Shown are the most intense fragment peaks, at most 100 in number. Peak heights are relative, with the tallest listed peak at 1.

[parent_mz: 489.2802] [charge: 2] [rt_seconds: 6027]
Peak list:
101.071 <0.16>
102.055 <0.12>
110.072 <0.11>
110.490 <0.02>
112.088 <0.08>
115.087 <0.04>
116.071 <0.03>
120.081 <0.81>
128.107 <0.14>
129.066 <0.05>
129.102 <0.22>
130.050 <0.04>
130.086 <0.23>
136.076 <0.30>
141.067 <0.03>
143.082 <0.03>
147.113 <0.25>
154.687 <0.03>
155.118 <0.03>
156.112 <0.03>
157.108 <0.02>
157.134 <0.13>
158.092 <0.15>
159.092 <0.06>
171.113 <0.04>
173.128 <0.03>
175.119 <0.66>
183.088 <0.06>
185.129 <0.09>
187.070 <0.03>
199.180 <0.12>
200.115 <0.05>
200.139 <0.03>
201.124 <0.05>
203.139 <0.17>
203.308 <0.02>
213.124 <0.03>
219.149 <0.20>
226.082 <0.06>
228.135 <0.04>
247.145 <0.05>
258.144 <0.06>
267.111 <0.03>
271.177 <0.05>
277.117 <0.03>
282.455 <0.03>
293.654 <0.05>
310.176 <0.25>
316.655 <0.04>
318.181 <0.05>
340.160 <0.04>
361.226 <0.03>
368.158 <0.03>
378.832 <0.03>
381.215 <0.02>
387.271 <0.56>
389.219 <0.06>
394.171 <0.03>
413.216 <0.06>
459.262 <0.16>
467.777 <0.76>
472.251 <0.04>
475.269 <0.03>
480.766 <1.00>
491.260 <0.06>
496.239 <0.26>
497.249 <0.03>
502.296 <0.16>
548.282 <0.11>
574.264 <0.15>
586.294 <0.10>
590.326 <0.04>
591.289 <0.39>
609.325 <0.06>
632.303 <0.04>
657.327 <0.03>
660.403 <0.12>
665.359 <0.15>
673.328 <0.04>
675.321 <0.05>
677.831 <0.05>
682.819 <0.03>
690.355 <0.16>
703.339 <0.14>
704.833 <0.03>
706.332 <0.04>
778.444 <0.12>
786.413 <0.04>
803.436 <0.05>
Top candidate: (+43.01)-RLYDVLR
Match probability: 85%
Other candidates: another sequence or form (confidence 15%)
Modifications: carbamylation on the N-terminus
Precursor mass error: +0.4 ppm
Intensity explained: 39%
Cleavages seen: 6 of 6
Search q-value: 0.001
Organism: Macaca mulatta
Precursor neutral mass: 976.546 Da
Order not fixed by the main ion series: none
Peak labels: 112.088 is immonium R-NH3 | 136.076 is immonium Y | 157.108 is y1-H2O | 158.092 is y1-NH3 | 175.119 is y1 | 200.115 is b1 | 271.177 is y2-NH3 | 381.215 is y6-NH3++ | 387.271 is y3 | 480.766 is prec-NH3++ | 502.296 is y4 | 574.264 is b4-NH3 | 591.289 is b4 | 665.359 is y5 | 673.328 is b5-NH3 | 690.355 is b5 | 778.444 is y6 | 786.413 is b6-NH3 | 803.436 is b6

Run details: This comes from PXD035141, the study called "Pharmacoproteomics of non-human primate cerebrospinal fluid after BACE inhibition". The biological material was derived from Macaca mulatta. Sample conditions: material: cerebrospinal fluid. The peptides result from digestion with trypsin. Run on Q Exactive, fragmented with HCD.